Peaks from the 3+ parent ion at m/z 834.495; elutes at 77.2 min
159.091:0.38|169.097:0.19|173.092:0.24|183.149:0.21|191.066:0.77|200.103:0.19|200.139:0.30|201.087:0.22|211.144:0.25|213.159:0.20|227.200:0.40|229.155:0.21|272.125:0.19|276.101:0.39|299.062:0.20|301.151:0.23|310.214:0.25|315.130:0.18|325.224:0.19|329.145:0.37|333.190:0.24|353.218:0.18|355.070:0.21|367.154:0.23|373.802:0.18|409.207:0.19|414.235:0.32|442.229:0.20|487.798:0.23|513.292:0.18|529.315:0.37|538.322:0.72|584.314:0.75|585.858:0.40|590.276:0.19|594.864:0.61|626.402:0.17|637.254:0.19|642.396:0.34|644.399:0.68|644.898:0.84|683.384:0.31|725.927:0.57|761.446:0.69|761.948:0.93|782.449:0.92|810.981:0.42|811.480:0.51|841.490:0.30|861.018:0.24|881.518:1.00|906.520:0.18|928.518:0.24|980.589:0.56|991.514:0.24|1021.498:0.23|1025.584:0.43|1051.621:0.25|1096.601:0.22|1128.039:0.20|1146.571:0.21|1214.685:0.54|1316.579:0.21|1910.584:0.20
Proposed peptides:
1) AVGIARIVH(cam)TLVYAVVVVPQPSR (confidence 0.15)
2) (cam)-AVGIARIVHTLVYAVVVVPQPSR (confidence 0.15)
Same sequence; the site is what is uncertain.
Observed mass: 2500.463 Da
Peak assignments, taking the likeliest candidate:
* 584.314 = y5
* 683.384 = y6
* 782.449 = y7
* 881.518 = y8
* 980.589 = y9
* 1051.621 = y10
* 1214.685 = y11
* 487.798 = b9++
* 538.322 = b10++
* 594.864 = b11++
* 644.399 = b12++
* 725.927 = b13++
* 761.446 = b14++
* 810.981 = b15++
* 333.190 = y6-H2O++
* 529.315 = b10-H2O++
* 585.858 = b11-H2O++
* 200.139 = a3
* 213.159 = IV internal
* 644.898 = b12++ isotope
* 761.948 = b14++ isotope
* 811.480 = b15++ isotope

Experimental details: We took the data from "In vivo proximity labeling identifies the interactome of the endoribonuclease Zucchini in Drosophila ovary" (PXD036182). The sample was sourced from Drosophila melanogaster. TurboID proximity labeling in Drosophila ovaries was used to map the proximal proteome of the piRNA biogenesis endoribonuclease Zucchini (Zuc). Biotinylated peptides from ovaries expressing Zuc-TurboID were compared with a control TurboID construct, here a nuclear export signal (NES) TurboID. The sample: material: ovary; extract: streptavidin-enriched biotinylated peptides. The enzyme used for digestion was trypsin. Run on Orbitrap Eclipse, fragmented with HCD.